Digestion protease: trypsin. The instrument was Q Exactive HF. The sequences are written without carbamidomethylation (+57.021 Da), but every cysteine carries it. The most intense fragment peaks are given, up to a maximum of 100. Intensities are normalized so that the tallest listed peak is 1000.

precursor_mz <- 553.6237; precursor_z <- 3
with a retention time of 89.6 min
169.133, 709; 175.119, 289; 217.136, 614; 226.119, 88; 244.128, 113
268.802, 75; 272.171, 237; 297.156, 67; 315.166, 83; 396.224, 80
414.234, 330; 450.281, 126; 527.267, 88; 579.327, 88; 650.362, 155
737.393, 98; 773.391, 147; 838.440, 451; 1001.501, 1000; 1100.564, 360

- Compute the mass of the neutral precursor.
  1657.849 Da, the result of (m/z minus 1.00728) times 3.

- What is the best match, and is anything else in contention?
  IMADKVYTSAEFKR - secure, 99%

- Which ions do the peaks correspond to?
  175.12 y1; 450.28 y3; 579.33 y4; 650.36 y5; 737.39 y6; 838.44 y7; 1001.50 y8; 1100.56 y9; 773.39 y13(2+); 217.14 a2; 244.13 DK internal; 315.17 ADK internal; 414.23 ADKV internal

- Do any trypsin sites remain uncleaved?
  2; cleavage was missed after K5 and K13.

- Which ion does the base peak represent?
  Peak at m/z 1001.501, assigned y8: the last 8 residues (YTSAEFKR), charge 1+.